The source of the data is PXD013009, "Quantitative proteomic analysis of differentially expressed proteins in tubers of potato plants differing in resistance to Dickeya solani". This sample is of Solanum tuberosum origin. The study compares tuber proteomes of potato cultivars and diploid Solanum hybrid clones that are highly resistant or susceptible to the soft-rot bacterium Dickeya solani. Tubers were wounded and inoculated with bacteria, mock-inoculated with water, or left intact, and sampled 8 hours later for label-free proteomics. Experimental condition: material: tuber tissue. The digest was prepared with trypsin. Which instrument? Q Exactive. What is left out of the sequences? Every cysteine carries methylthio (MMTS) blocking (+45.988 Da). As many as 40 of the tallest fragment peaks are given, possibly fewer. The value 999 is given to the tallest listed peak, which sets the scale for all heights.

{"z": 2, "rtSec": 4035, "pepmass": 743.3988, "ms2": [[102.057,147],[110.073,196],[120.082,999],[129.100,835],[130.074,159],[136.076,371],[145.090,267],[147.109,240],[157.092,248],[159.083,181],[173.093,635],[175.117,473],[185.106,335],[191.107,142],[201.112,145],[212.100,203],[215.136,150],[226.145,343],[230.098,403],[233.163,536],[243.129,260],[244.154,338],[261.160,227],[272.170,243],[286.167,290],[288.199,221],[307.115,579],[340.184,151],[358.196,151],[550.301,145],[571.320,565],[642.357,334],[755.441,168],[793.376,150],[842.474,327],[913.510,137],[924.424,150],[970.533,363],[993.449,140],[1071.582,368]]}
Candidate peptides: {"TALETGASLAPGELR": "99%"}
Modified residues: none
Calculated mass: 1484.7835 Da
Matched intensity: 27%
Measured neutral mass: 1484.783 Da
Labelled peaks: 173.093 -> b2+; 571.320 -> y5+; 175.117 -> y1+; 1071.582 -> y11+; 970.533 -> y10+; 642.357 -> y6+; 842.474 -> y8+; 755.441 -> y7+; 913.510 -> y9+